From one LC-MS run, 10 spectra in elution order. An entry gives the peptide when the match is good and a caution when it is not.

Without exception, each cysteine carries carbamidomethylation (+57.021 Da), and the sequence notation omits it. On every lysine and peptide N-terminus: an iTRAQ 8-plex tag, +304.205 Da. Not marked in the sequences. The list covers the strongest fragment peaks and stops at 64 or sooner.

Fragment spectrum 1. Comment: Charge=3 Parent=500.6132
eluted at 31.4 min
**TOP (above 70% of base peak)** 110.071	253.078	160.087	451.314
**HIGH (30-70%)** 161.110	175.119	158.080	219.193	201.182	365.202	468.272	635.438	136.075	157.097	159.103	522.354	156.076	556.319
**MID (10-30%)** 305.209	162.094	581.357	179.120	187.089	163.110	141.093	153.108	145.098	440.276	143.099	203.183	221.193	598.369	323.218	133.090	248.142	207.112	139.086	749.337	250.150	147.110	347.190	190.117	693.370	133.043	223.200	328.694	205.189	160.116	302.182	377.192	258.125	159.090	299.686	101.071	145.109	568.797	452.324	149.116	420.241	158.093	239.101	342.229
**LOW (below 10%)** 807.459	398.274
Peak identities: 175.119 = y1, 250.150 = y4++, 556.319 = y5, 693.370 = y6, 347.190 = y6++, 468.272 = b1, 581.357 = b2, 807.459 = b4, 158.093 = y1-NH3, 440.276 = a1, 110.071 = imm. H, 136.075 = imm. Y, 305.209 = intact tag
Candidates, best first:
* YLPEHGPLNR: near certain
Chemical formula: C61[13C]7H106N19[15N]O18
Intensity explained: 24%
Cleavages seen: 6 of 9
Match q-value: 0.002
Specificity: one end was not made by the enzyme

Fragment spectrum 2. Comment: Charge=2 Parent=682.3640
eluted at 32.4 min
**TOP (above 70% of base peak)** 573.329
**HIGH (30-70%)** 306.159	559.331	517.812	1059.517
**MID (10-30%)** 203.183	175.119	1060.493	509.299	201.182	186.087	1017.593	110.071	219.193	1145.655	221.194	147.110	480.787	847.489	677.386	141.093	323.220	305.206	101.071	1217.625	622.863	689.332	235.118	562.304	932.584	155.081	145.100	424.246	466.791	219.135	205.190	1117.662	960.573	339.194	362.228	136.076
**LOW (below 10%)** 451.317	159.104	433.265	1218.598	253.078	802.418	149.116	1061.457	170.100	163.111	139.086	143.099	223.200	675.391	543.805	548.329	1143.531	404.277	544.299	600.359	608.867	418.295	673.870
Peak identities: 175.119 = y1, 689.332 = y6, 802.418 = y7, 362.228 = b1, 433.265 = b2, 562.304 = b3, 675.391 = b4, 544.299 = b3-H2O
Candidates, best first:
* GAEIPSSGWR: likely

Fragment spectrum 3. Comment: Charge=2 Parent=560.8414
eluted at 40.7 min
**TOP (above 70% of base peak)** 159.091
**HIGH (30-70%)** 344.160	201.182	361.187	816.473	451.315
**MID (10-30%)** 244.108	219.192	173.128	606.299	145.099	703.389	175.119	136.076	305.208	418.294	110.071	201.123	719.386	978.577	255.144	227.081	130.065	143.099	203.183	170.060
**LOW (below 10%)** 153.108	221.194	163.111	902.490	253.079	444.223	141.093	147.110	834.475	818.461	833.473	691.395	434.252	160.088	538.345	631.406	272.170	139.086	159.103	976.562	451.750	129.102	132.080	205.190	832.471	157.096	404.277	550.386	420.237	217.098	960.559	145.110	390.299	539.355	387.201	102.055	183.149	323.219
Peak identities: 175.119 = y1, 272.170 = y2, 703.389 = y7, 418.294 = b1, 631.406 = b4, 255.144 = y2-NH3, 390.299 = a1
Candidates, best first:
* LGGVFAPR: toss-up

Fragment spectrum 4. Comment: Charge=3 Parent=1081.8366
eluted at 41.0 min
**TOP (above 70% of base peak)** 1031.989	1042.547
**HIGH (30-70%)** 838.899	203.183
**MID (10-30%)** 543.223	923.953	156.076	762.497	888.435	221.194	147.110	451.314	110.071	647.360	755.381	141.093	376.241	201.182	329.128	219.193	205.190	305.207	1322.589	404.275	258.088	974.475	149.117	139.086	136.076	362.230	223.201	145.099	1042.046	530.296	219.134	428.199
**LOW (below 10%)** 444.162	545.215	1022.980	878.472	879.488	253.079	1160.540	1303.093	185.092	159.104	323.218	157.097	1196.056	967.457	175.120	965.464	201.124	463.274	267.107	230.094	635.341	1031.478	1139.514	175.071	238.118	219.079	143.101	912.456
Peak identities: 219.134 = y2, 362.230 = b1, 647.360 = b4, 530.296 = b8++, 838.899 = b14++, 888.435 = b15++, 923.953 = b16++, 974.475 = b17++, 1031.989 = b18++, 1160.540 = b20++, 1196.056 = b21++, 1303.093 = b23++, 201.124 = y2-H2O, 1042.547 = b8-NH3, 965.464 = b17-H2O++, 1022.980 = b18-H2O++, 329.128 = int. PCA, 543.223 = int. PCAVD
Candidates, best first:
* GGIDAGQRPGCTSDVATDPCAVDMTTSSL: very likely
Chemical formula: C123[13C]7H215N38[15N]O51S3
Intensity explained: 43%
Cleavages seen: 12 of 28
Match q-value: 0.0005
Specificity: one end was not made by the enzyme

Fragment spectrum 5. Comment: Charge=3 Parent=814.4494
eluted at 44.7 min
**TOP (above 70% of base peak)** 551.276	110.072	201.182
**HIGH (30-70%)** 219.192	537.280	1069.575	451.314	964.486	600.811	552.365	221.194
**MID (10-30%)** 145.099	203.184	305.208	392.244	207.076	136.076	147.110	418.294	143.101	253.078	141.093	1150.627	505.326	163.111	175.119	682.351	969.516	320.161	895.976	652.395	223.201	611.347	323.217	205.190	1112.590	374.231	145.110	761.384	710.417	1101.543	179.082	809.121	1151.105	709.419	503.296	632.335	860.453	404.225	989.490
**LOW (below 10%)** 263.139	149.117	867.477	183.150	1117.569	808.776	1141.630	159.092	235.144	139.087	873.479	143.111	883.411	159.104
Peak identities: 175.119 = y1, 404.225 = y4, 503.296 = y5, 392.244 = b1, 505.326 = b2, 652.395 = b3, 709.419 = b4, 808.776 = precursor-NH3+++
Candidates, best first:
* SIFGPSKQEVEQVATGR: likely

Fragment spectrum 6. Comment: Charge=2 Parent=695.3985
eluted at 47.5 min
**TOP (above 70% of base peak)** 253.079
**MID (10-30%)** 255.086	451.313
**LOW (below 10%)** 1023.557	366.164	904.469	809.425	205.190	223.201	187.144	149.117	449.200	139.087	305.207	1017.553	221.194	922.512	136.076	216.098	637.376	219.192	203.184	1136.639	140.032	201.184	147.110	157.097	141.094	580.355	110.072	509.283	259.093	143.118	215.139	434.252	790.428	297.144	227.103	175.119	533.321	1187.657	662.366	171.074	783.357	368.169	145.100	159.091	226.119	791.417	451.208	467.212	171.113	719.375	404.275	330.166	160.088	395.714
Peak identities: 434.252 = b1, 533.321 = b2, 662.366 = b3, 719.375 = b4, 790.428 = b5, 904.469 = b6, 1017.553 = b7, 1187.657 = b9
Candidates, best first:
* EVEGANIIGIA: very likely
Chemical formula: C54[13C]7H104N15[15N]O20
Intensity explained: 7%
Cleavages seen: 8 of 10
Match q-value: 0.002
Organism: Penaeus vannamei
Specificity: one end was not made by the enzyme

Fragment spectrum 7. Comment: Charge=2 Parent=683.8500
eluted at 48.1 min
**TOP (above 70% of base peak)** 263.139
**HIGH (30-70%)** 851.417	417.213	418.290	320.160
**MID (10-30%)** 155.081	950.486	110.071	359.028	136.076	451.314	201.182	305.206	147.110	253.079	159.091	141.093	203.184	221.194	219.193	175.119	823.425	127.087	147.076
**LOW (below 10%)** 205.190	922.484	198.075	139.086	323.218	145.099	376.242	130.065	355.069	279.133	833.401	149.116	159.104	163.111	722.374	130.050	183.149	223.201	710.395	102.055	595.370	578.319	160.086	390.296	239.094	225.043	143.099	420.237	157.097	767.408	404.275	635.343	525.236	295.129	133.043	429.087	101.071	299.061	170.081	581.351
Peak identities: 263.139 = y2, 320.160 = y3, 417.213 = y4, 418.290 = b1, 578.319 = b2, 635.343 = b3, 722.374 = b4, 851.417 = b5, 950.486 = b6, 833.401 = b5-H2O, 390.296 = a1, 823.425 = a5, 922.484 = a6, 102.055 = imm. E, 133.043 = imm. C(cam)
Candidates, best first:
* LCGSEVPGPF: near certain
Chemical formula: C54[13C]7H95N14[15N]O18S
Intensity explained: 42%
Cleavages seen: 8 of 9
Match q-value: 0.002
Organism: Penaeus vannamei
Specificity: one end was not made by the enzyme

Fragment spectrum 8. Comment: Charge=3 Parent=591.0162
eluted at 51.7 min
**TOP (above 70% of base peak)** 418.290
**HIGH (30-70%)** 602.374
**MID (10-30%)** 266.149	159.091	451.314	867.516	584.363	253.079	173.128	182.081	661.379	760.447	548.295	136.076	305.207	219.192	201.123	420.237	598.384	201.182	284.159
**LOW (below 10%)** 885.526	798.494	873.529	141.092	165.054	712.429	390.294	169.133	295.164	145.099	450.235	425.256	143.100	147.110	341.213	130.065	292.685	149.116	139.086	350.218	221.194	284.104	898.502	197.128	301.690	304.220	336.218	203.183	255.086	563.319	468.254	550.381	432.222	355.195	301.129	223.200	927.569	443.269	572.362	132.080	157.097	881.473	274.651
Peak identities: 451.314 = y1, 598.384 = y2, 712.429 = y3, 898.502 = y4, 420.237 = b1, 548.295 = b2, 661.379 = b3, 760.447 = b4, 873.529 = b5, 881.473 = y4-NH3, 159.091 = imm. W
Candidates, best first:
* N(deam)QLVIWNFK: near certain
Chemical formula: C70[13C]14H131N19[15N]2O20
Intensity explained: 22%
Cleavages seen: 8 of 8
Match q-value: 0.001
Organism: Penaeus vannamei

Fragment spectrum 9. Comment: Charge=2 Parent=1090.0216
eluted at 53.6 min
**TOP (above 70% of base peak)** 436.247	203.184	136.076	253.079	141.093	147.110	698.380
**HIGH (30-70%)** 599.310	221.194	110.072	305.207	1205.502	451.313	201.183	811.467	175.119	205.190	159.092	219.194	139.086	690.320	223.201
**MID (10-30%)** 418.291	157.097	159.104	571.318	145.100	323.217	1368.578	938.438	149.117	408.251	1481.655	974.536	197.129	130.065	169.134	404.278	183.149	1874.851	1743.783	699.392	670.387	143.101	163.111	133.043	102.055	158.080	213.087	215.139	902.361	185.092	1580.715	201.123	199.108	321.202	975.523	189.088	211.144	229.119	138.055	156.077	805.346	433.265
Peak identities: 690.320 = y5, 805.346 = y6, 1205.502 = y10, 1368.578 = y11, 1481.655 = y12, 1580.715 = y13, 1743.783 = y14, 436.247 = b1, 599.310 = b2, 698.380 = b3, 811.467 = b4, 974.536 = b5, 938.438 = b13++, 408.251 = a1, 571.318 = a2, 670.387 = a3, 102.055 = imm. E, 136.076 = imm. Y, 159.092 = imm. W
Candidates, best first:
* MYVLYPSSEDRDDWV: near certain
Chemical formula: C91[13C]7H143N22[15N]O31S
Intensity explained: 35%
Cleavages seen: 8 of 14
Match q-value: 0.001
Organism: Penaeus vannamei
Specificity: one end was not made by the enzyme

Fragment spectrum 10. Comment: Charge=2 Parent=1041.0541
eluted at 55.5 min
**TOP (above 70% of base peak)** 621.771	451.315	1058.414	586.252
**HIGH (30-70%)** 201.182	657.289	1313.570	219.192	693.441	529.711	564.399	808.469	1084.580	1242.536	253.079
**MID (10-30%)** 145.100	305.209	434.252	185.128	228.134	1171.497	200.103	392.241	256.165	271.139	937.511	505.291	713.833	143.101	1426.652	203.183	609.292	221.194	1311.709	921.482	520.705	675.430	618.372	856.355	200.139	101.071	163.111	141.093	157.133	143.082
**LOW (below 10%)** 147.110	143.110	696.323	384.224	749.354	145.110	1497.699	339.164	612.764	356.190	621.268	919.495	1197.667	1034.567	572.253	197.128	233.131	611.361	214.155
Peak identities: 451.315 = y1, 434.252 = b1, 505.291 = b2, 618.372 = b3, 921.482 = b6, 1034.567 = b7, 305.209 = intact tag
Candidates, best first:
* EALTSDLMGMFEK at M+1: toss-up

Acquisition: Source organism: Penaeus vannamei. The proteins had been digested by trypsin. Instrument of acquisition: Q Exactive HF.